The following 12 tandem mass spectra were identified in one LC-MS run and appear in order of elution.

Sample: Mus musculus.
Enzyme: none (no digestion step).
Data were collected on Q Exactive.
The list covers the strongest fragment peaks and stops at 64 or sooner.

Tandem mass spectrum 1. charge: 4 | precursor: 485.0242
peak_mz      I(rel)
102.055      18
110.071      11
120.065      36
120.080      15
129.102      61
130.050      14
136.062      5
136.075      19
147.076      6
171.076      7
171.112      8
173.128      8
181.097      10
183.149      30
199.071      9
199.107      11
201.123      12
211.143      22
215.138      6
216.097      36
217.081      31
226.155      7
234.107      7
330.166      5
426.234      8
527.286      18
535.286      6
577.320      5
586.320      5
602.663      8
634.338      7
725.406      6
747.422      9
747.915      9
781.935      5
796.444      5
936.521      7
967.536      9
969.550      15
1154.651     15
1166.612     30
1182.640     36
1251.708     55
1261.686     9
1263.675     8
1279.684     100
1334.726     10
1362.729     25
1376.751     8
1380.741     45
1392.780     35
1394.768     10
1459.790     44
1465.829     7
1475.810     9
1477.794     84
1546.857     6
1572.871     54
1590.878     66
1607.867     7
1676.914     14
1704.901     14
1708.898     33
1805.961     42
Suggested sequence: PPKKNQDKTEIPTINTI, secure
Residues whose order the peaks leave open: P1-K4, N5-K8, T9-E10
Peak annotations:
102.055,imm. E
215.138,y2-H2O+
226.155,b4++
330.166,y3-NH3+
426.234,int(PTIN)
602.663,b16+++
936.521,b8+
1166.612,b10+
1251.708,a11+
1261.686,b11-H2O+
1279.684,b11+
1376.751,b12+
1459.790,b13-H2O+
1477.794,b13+
1572.871,b14-H2O+
1590.878,b14+
1704.901,b15+
1805.961,b16+

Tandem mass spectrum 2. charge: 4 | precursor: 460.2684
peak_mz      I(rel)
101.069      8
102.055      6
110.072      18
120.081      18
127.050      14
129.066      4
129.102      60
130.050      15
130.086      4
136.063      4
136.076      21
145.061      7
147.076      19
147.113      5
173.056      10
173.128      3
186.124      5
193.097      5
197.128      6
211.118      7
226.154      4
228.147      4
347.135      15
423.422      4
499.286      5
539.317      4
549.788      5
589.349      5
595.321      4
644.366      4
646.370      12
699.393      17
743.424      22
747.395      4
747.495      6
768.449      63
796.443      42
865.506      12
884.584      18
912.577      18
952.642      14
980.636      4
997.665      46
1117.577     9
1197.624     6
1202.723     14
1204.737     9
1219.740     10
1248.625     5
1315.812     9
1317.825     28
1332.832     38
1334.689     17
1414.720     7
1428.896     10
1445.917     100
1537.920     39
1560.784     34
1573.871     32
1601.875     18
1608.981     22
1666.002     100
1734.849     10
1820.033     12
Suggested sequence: GDGYILSIHRIPRGRK, probable
Residues whose order the peaks leave open: G1-D2, S7-R15
Peak annotations:
110.072,imm. H
129.102,y1-H2O+
130.086,y1-NH3+
136.076,imm. Y
145.061,a2+
147.113,y1+
173.056,b2+
1202.723,y10-NH3+
1219.740,y10+
1315.812,y11-NH3+
1332.832,y11+
1428.896,y12-NH3+
1445.917,y12+
1608.981,y13+
1666.002,y14+

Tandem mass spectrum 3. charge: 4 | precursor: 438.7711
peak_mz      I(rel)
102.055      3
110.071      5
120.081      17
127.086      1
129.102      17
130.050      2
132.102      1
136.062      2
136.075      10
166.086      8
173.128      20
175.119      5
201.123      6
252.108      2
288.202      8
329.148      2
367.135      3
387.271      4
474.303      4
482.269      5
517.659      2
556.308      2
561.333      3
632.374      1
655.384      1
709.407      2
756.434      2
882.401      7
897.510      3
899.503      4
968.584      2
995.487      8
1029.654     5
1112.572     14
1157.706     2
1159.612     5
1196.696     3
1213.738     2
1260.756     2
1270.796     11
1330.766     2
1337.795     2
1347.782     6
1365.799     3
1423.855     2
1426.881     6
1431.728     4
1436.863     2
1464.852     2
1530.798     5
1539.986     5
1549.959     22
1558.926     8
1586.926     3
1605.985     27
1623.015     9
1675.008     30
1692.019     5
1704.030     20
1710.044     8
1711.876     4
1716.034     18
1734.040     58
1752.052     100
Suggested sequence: [Gln->pyro-Glu]-QTLRIIVVTLAAALSSL, probable; or EPVLTRIKENRKRI, outside chance
Different peptides fit this precursor.
Residues whose order the peaks leave open: Q1-T2, I6-L10, A12-S16
Peak annotations (first sequence):
132.102,y1+
201.123,y2-H2O+
482.269,b4+
561.333,y6+
632.374,y7+
1157.706,y12+
1270.796,y13+
1426.881,y14+
1539.986,y15+
1623.015,y16-H2O+
1752.052,parent+

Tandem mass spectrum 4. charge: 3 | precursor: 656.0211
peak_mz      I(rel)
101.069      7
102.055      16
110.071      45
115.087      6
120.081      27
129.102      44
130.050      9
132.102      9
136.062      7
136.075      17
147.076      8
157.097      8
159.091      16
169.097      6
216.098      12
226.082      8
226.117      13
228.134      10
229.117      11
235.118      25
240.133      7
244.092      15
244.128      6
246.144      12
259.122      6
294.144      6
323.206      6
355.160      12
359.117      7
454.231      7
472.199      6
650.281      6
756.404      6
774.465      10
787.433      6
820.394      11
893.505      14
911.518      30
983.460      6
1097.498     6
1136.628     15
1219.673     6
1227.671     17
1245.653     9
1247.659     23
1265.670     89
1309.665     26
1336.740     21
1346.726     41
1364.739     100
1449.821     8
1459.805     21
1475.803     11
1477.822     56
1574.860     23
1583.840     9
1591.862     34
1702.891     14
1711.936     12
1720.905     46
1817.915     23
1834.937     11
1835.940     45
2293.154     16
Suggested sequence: HPIKHQGLPQEVLNENL, secure
Residues whose order the peaks leave open: H1-P2, I3-L8, P9-Q10
Peak annotations:
102.055,imm. E
110.071,imm. H
132.102,y1+
216.098,int(NE-CO)
226.082,int(NE-H2O)
226.117,int(PQ)
228.134,y2-H2O+
229.117,y2-NH3+
235.118,b2+
244.092,int(NE)
246.144,y2+
355.160,int(PQE)
454.231,int(PQEV)
472.199,y4-NH3+
787.433,b14-H2O++
893.505,b8-H2O+
911.518,b8+
1136.628,b10+
1247.659,b11-H2O+
1265.670,b11+
1336.740,a12+
1346.726,b12-H2O+
1364.739,b12+
1449.821,a13+
1459.805,b13-H2O+
1477.822,b13+
1591.862,b14+
1702.891,b15-H2O+
1720.905,b15+
1817.915,b16-NH3+
1834.937,b16+

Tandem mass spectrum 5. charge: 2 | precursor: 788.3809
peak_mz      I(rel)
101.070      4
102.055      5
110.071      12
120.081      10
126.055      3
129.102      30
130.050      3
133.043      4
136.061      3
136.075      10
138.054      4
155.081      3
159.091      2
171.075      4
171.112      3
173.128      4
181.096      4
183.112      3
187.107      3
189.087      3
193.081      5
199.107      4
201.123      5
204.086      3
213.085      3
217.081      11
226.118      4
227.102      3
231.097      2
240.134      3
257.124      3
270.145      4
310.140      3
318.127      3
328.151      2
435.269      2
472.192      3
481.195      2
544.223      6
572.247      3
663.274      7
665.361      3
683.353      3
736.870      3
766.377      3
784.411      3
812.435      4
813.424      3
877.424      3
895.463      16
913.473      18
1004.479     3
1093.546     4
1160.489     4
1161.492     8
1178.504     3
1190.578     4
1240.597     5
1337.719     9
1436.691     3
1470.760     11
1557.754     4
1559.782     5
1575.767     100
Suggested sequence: ILAHTEFTPTETDT, probable
Residues whose order the peaks leave open: I1-H4, T5-E6, P9-E11, T12-T14
Peak annotations:
102.055,y1-H2O+
110.071,imm. H
120.081,imm. F
217.081,y2-H2O+
310.140,int(PTE-H2O)
318.127,y3-H2O+
328.151,int(PTE)
435.269,b4+
544.223,int(PTETD)
663.274,y6+
665.361,b6+
812.435,b7+
895.463,b8-H2O+
913.473,b8+
1093.546,b10-H2O+
1240.597,b11+

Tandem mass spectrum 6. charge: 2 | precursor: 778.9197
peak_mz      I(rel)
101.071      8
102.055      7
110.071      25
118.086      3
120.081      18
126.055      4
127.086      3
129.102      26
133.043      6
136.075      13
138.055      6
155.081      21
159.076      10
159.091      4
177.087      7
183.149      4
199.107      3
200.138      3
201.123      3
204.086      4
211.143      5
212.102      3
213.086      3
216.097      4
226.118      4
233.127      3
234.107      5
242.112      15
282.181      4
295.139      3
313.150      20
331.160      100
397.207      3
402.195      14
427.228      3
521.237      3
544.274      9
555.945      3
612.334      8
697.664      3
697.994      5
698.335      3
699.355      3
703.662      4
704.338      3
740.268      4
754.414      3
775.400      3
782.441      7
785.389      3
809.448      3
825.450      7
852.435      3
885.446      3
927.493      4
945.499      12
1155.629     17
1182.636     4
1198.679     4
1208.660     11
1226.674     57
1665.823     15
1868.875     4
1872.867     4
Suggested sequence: AKTTPPSVYPLAPGSA, probable
Residues whose order the peaks leave open: A1-K2, T3-V8, P10-L11, S15-A16
Peak annotations:
127.086,int(PG-CO)
136.075,imm. Y
155.081,int(PG)
159.076,y2-H2O+
177.087,y2+
183.149,int(PL-CO)
199.107,int(TP)
200.138,b2+
211.143,int(PL)
216.097,y3-H2O+
226.118,int(APG)
234.107,y3+
242.112,int(PGS)
282.181,int(PLA)
313.150,y4-H2O+
331.160,y4+
397.207,int(TTPP)
402.195,y5+
544.274,int(PPSVY)
612.334,y7+
775.400,y8+
782.441,b8+
927.493,b9-H2O+
945.499,b9+
1155.629,b11+
1198.679,a12+
1208.660,b12-H2O+
1226.674,b12+

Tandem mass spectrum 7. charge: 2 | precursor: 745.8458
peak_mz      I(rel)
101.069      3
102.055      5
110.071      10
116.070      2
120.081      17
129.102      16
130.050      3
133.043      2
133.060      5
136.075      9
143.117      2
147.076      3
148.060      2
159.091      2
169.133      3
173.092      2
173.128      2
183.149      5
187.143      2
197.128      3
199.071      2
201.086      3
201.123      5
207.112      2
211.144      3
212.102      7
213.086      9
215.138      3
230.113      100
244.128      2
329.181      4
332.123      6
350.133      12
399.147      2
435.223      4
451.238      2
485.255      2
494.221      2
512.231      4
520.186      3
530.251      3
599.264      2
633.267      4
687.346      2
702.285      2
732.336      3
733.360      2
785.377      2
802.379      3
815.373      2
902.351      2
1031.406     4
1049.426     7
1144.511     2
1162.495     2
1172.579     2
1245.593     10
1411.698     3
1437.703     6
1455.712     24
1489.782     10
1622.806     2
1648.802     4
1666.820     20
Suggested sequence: EAESISSSEEIVPN, probable
Residues whose order the peaks leave open: E1-A2, E3-I5, S6-E10
Peak annotations:
102.055,a1+
133.060,y1+
173.092,a2+
201.086,b2+
212.102,y2-H2O+
213.086,y2-NH3+
230.113,y2+
329.181,y3+
399.147,b4-H2O+
512.231,b5-H2O+
530.251,b5+
599.264,b6-H2O+
1031.406,b10-H2O+
1049.426,b10+
1144.511,b11-H2O+
1162.495,b11+

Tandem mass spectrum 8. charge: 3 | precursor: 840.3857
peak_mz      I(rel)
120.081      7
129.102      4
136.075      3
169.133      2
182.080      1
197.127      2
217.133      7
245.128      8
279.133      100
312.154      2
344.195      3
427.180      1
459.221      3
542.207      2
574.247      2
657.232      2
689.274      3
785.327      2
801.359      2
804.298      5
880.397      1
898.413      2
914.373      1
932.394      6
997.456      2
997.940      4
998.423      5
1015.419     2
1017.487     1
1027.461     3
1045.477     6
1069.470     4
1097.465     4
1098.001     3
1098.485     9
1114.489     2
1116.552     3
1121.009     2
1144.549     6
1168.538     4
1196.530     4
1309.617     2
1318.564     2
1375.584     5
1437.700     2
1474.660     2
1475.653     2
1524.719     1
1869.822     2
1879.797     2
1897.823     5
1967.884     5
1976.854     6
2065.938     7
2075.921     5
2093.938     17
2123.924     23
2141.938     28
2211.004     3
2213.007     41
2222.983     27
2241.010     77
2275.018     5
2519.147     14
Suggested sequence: FPVDDDDKIVGGYTC[Carbamidomethyl]RESSVPY, secure
Residues whose order the peaks leave open: F1-P2, G12-Y13, T14-E17
Peak annotations:
120.081,imm. F
136.075,imm. Y
169.133,int(PV-CO)
182.080,y1+
197.127,int(PV)
217.133,a2+
245.128,b2+
279.133,y2+
312.154,int(PVD)
344.195,b3+
427.180,int(PVDD)
459.221,b4+
542.207,int(PVDDD)
574.247,b5+
657.232,int(PVDDDD)
689.274,b6+
804.298,b7+
932.394,b8+
1017.487,a9+
1027.461,b9-H2O+
1045.477,b9+
1098.485,y9+
1116.552,a10+
1121.009,b20++
1144.549,b10+
1318.564,y11+
1375.584,y12+
1474.660,y13+
1475.653,y13+ isotope
1967.884,b17+
2123.924,b19-H2O+
2141.938,b19+
2213.007,a20+
2222.983,b20-H2O+
2241.010,b20+
2275.018,y20+

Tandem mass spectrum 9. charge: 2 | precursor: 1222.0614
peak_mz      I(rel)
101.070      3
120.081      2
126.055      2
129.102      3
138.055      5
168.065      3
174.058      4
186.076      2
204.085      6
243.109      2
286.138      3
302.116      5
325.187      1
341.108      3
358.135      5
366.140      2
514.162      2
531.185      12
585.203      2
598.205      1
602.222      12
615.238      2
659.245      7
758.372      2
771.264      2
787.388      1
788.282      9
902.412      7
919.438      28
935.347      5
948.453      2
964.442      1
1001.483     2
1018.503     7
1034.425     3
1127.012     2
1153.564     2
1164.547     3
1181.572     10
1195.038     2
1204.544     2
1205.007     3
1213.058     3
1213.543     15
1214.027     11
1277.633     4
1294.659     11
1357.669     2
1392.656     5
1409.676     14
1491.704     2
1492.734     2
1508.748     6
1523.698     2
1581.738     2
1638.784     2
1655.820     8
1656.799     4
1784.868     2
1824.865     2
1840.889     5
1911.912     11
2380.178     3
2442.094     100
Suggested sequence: [Acetyl]-MQNDAGEFVDLYVPRKC[Carbamidomethyl]SASN, probable
Residues whose order the peaks leave open: N3-D4, P14-N21
Peak annotations:
101.070,imm. Q
120.081,imm. F
174.058,b1+
243.109,int(QN)
302.116,b2+
358.135,int(QND)
514.162,b4-NH3+
531.185,b4+
585.203,b5-NH3+
602.222,b5+
659.245,b6+
771.264,b7-NH3+
788.282,b7+
902.412,y8-NH3+
919.438,y8+
935.347,b8+
948.453,y17-NH3++
1001.483,y9-NH3+
1018.503,y9+
1034.425,b9+
1127.012,y20-NH3++
1164.547,y10-NH3+
1181.572,y10+
1213.058,parent-H2O++
1213.543,parent-NH3++
1277.633,y11-NH3+
1294.659,y11+
1392.656,y12-NH3+
1409.676,y12+
1491.704,y13-NH3+
1508.748,y13+
1638.784,y14-NH3+
1655.820,y14+
1784.868,y15+
1824.865,y16-NH3+

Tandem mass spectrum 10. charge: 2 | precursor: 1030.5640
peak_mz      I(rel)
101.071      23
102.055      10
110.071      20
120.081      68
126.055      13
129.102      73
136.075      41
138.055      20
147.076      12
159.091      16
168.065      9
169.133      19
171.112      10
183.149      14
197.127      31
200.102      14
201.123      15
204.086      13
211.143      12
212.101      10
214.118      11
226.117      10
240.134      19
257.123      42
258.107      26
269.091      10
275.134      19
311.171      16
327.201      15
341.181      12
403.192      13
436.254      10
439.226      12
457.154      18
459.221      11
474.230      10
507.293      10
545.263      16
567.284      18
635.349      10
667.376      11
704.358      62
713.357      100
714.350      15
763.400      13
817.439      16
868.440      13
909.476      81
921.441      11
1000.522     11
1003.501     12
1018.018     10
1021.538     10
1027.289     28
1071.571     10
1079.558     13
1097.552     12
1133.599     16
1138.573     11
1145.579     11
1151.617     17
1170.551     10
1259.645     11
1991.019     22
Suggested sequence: GSPVIAAANSLGIPVPAAAGAQQ, probable
Residues whose order the peaks leave open: G1-V4, I5-A8, N9-S10, L11-I13, P14-V15, P16-A17, G20-A21
Peak annotations:
101.071,imm. Q
147.076,y1+
200.102,int(AAG)
214.118,a3+
240.134,int(PAA)
257.123,y2-H2O+
258.107,y2-NH3+
275.134,y2+
311.171,int(PAAA)
327.201,int(IAAA)
341.181,b4+
403.192,y4+
436.254,b5-H2O+
439.226,int(PAAAGA)
474.230,y5+
507.293,b6-H2O+
545.263,y6+
667.376,b8+
713.357,y8+
763.400,b9-H2O+
868.440,b10+
909.476,y10+

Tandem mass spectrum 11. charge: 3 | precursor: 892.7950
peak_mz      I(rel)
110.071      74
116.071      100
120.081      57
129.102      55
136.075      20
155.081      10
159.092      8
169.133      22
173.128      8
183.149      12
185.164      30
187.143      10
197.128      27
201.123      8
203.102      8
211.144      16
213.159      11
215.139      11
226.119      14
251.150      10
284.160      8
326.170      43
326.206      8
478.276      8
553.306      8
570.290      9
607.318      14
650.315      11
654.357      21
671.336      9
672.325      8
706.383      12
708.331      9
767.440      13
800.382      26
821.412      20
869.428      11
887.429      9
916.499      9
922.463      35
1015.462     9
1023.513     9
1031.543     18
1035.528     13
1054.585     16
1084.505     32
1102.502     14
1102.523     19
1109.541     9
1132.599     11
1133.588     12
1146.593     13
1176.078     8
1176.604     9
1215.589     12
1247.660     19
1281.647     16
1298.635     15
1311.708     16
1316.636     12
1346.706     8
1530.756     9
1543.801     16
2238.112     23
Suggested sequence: PVEPFTESQSLTLTDVENLHLPLP, secure
Residues whose order the peaks leave open: P1-V2, P4-F5, S8-Q9, D15-H20, P22-L23
Peak annotations:
110.071,imm. H
116.071,y1+
120.081,imm. F
169.133,a2+
173.128,int(SL-CO)
187.143,int(LT-CO)
197.128,b2+
201.123,int(SL)
211.144,y2-H2O+
215.139,int(LT)
251.150,int(LH)
326.170,b3+
326.206,y3+
478.276,int(NLHL)
570.290,b5+
671.336,b6+
800.382,b7+
1015.462,b9+
1084.505,b10-H2O+
1102.502,b10+
1176.078,b21++
1215.589,b11+
1247.660,y11+
1281.647,y23-NH3++
1298.635,b12-H2O+
1316.636,b12+
1530.756,b14+
2238.112,b20+

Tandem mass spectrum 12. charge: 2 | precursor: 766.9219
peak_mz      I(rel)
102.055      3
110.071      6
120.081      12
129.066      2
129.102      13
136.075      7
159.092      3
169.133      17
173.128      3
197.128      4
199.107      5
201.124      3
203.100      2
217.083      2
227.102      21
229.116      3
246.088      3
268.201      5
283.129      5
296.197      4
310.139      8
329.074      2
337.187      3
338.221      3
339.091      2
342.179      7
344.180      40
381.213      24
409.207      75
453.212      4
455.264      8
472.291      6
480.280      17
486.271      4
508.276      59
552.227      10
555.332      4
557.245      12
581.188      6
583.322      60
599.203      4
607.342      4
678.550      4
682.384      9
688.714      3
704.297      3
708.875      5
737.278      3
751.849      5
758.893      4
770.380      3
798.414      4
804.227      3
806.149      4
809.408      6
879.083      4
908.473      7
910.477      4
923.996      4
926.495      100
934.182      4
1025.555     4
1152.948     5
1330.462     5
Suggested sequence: [Gln->pyro-Glu]-QTPVVVPPFLQPEV, probable
Residues whose order the peaks leave open: Q1-P3, P7-Q11, P12-V14
Peak annotations:
102.055,imm. E
120.081,imm. F
169.133,int(PV-CO)
197.128,int(PV)
199.107,int(TP)
227.102,int(PE)
229.116,y2-H2O+
296.197,int(PVV)
310.139,b3+
342.179,int(PPF)
344.180,y3+
381.213,a4+
409.207,b4+
455.264,int(PPFL)
480.280,a5+
486.271,int(PFLQ)
508.276,b5+
583.322,int(PPFLQ)
607.342,b6+
926.495,y8+
1025.555,y9+